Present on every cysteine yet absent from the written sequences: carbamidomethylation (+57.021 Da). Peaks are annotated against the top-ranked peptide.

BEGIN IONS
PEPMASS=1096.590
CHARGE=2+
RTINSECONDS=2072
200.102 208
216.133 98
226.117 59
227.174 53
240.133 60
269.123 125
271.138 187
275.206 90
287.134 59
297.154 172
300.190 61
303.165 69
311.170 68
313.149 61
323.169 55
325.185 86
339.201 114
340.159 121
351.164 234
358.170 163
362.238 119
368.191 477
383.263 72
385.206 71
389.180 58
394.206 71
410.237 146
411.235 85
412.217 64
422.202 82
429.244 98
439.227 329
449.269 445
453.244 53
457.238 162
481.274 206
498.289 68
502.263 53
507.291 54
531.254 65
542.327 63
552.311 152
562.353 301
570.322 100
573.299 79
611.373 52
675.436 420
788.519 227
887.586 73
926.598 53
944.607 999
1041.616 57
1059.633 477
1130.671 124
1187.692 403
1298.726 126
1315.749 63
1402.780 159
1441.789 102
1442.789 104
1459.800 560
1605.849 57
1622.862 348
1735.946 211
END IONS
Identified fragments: y9 (944.607); y15 (1459.800); y10 (1059.633); y4 (449.269); y6 (675.436); y12 (1187.692); y16 (1622.862); b6-18 (439.227); y5 (562.353); y7 (788.519); y17 (1735.946); b3 (200.102); b4 (271.138); b5 (358.170); b6 (457.238); y14 (1402.780); b7-18 (552.311); y13-17 (1298.726); y11 (1130.671); b5-18 (340.159); y3 (362.238); y15-18 iso1 (1442.789); y15-18 (1441.789); b7 (570.322); a6 (429.244); internal SK (216.133); y2 (275.206); y8 (887.586); internal GVIL (383.263); internal N(+0.98)GVI (385.206); internal SSK (303.165); a7 (542.327); y13 (1315.749); internal SVL (300.190); y16-17 (1605.849); y10-18 (1041.616); y9-18 (926.598); internal IL (227.174)
First choice: GAAASVLYGSQGAN(+0.98)GVILLSSKK
Chance of being right: 0.99
Calculated mass: 2191.1848 Da | Protein: SusC-like TonB-dependent receptor (Fjoh_4559, A5FB67) | Location: 227-249

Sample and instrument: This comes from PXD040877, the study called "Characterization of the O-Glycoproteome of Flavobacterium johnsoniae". The sample is from Flavobacterium johnsoniae UW101. The digestion used trypsin. Mass spectrometer used: Orbitrap Fusion Lumos.